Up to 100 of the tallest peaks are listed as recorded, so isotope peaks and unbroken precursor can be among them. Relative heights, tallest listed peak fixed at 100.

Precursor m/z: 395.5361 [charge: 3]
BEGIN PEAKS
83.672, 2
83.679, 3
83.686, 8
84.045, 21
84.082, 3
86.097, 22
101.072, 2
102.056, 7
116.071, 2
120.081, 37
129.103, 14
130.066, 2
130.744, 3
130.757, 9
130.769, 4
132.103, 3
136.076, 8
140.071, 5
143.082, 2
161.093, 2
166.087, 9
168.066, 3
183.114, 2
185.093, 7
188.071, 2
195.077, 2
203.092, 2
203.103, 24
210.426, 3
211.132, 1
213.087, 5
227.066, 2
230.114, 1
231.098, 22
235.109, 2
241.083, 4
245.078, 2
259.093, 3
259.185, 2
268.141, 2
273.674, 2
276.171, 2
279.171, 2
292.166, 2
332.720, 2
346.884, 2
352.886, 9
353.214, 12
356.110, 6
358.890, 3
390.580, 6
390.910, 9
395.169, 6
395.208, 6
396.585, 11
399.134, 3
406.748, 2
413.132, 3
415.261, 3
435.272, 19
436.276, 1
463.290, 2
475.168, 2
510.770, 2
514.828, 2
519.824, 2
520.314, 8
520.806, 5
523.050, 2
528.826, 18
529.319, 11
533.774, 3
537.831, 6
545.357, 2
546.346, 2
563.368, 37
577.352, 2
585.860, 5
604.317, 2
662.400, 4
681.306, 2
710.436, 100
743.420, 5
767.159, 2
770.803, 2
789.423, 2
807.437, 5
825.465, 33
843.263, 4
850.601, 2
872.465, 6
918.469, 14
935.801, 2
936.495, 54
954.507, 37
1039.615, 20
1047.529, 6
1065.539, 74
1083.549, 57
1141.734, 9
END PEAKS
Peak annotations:
- 84.045: immonium E-H2O
- 84.082: immonium K-NH3
- 86.097: immonium L/I
- 102.056: immonium E
- 120.081: immonium F
- 166.087: y1
- 203.103: a2
- 213.087: b2-H2O
- 227.066: internal-ED-H2O
- 231.098: b2
- 241.083: internal-EE-H2O
- 245.078: internal-ED
- 259.093: internal-EE
- 273.674: y4-NH3 2+
- 276.171: internal-FK
- 279.171: y2
- 435.272: y3
- 436.276: y3 iso1
- 475.168: b4
- 545.357: y4-H2O
- 546.346: y4-NH3
- 563.368: y4
- 710.436: y5
- 825.465: y6
- 936.495: y7-H2O
- 954.507: y7
- 1065.539: y8-H2O
- 1083.549: y8
Possible identities:
#1 TEEDFKRLF, probability 65%
#2 TEDEFKRLF, probability 35%
The fragments do not clearly separate these candidates.
Observed mass: 1183.586 Da

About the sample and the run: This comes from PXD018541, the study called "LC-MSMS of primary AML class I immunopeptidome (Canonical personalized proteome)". This one is from Homo sapiens. Sample conditions: material: xenograft tumor from NSG mouse; clinical group: acute myeloid leukemia; extract: MHC class I peptides. Protease: none. Recorded on Q Exactive HF.